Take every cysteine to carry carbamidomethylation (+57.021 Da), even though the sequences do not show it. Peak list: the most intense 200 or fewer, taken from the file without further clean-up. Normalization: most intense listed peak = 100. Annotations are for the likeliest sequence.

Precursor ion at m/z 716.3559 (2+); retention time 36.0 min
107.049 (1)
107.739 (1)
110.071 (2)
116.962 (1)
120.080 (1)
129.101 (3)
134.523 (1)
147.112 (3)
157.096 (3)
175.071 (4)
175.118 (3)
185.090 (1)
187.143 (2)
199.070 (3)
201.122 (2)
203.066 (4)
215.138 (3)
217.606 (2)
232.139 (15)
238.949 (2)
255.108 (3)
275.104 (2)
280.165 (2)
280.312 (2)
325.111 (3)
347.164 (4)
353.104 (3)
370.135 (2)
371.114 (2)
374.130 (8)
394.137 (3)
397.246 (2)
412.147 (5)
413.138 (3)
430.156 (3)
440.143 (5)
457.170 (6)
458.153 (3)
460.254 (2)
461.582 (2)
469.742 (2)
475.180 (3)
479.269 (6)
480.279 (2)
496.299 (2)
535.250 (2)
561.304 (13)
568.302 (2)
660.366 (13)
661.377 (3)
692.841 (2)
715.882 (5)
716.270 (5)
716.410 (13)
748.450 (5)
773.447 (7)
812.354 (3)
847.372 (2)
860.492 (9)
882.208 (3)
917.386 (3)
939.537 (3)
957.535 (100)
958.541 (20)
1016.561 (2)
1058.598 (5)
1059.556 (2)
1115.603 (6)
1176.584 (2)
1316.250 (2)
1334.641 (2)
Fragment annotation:
175.118  y1
232.139  y2
347.164  y3
460.254  y4
561.304  y5
660.366  y6
773.447  y7
860.492  y8
957.535  y9
479.269  y9²⁺
1058.598  y10
1115.603  y11
203.066  b2
374.130  b4
475.180  b5
939.537  y9-H2O
457.170  b5-H2O
458.153  b5-NH3
175.071  a2
157.096  PS-CO internal
185.090  PS internal
187.143  TI-CO internal
201.122  SL internal
215.138  TI internal
397.246  PSLV internal
958.541  y9 M+1
Interpretation: DSNGTPSLVTIDGR
Confidence: very strong, 99%
PTMs: none | Monoisotopic mass: 1430.7001 Da | Error: -2.0 ppm | Explained intensity: 67% | Precursor neutral mass: 1430.697 Da

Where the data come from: Conditions of this sample: run type: standard. Which fragmentation method? HCD. Sample: chemically synthesised peptides.